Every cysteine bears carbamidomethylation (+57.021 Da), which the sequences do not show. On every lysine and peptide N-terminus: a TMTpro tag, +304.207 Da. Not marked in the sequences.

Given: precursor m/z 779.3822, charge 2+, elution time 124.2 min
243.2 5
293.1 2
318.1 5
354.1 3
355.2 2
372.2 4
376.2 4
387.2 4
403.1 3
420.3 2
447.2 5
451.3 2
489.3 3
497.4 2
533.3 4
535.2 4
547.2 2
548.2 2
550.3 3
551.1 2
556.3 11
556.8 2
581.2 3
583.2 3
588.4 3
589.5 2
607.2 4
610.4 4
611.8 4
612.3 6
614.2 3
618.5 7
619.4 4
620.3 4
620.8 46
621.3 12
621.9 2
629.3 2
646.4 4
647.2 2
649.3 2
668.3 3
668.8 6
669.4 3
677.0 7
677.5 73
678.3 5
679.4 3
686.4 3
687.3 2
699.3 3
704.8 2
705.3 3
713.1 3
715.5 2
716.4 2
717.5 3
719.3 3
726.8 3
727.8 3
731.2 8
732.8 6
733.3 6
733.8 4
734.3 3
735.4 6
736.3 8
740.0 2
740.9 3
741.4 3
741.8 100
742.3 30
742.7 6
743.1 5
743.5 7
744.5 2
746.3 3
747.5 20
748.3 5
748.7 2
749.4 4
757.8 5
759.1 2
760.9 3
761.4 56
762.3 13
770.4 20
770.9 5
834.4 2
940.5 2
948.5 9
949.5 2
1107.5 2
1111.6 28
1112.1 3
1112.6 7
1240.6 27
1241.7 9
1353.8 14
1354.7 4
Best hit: ALEESNYELEG [very strong]
Modified residues: only the fixed ones; Theoretical neutral mass: 1556.7531 Da; Explained intensity: 22%; Backbone bonds with an ion: 9 of 10; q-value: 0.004; Observed mass: 1556.750 Da; Termini: one end was not made by the enzyme
Fragment matches: y3 (318.1), y4 (447.2), y5 (610.4), y8 (940.5), b1 (376.2), b2 (489.3), b3 (618.5), b4 (747.5), b5 (834.4), b6 (948.5), b7 (1111.6), b8 (1240.6), b9 (1353.8), precursor-H2O^2 (770.4), b4 iso1 (748.3), b6 iso1 (949.5), b8 iso1 (1241.7), b9 iso1 (1354.7)

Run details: The sample comes from Homo sapiens. Recorded for this sample: strain: Ramos; material: cells; extract: streptavidin enrichment of probe-labelled proteins (protein-directed ABPP); method: TMT multiplex, MS3, Orbitrap; multiplexed conditions: DMSO or competitors FWG-1A, FWG-1B, FWG-2A, FWG-2B (50 µM, 3 h) followed by alkyne probes FWG-3A, FWG-3B, FWG-4A, FWG-4B (10 µM, 1 h); fraction: 02. Digestion was done with trypsin. Fragmented using CID. Fragments were measured at unit resolution, so match them within 0.5 m/z.